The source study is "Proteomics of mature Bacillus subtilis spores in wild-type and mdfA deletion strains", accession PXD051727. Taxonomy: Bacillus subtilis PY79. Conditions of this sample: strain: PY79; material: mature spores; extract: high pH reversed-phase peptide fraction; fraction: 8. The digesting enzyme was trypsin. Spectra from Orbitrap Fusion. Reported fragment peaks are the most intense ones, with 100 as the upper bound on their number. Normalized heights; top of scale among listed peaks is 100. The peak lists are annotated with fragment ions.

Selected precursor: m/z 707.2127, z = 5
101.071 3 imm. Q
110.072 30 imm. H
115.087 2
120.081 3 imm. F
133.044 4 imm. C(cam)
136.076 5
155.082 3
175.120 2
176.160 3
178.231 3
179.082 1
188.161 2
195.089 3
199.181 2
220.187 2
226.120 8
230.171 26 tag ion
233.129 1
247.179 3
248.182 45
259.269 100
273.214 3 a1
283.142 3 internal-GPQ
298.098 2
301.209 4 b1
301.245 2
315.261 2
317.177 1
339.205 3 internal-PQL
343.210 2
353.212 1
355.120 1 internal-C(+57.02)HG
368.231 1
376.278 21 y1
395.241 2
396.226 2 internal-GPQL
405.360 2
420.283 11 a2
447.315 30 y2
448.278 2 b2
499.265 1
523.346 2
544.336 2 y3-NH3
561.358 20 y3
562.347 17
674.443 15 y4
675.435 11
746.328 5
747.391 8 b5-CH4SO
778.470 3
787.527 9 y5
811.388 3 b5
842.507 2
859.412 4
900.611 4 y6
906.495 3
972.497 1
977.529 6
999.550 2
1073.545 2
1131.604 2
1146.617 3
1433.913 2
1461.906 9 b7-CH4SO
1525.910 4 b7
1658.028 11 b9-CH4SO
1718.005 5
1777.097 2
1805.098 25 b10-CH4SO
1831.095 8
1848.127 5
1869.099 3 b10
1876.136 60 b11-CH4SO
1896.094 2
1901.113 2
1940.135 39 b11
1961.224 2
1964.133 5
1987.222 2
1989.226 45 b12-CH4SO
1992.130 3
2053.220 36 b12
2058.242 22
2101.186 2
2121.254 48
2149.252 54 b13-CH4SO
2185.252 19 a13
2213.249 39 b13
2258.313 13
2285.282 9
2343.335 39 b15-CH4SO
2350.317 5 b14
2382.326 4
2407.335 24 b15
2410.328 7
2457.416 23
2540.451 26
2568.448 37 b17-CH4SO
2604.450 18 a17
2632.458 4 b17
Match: (+229.16)-AFM(+15.99)TDK(+229.16)K(+229.16)PVFAIC(+57.02)HGPQLLINAK(+229.16)
How sure: firm, 99%
Molecular formula: C151[13C]16H271N35[15N]4O39S2
Calculated monoisotopic mass: 3531.0281 Da
Share of listed intensity explained: 60%
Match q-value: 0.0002
Protein match: General stress protein 18 (yfkM, P80876)
Measured neutral mass: 3531.027 Da
Order not shown by the fragments: M3-D5, P8-F10, P16-Q17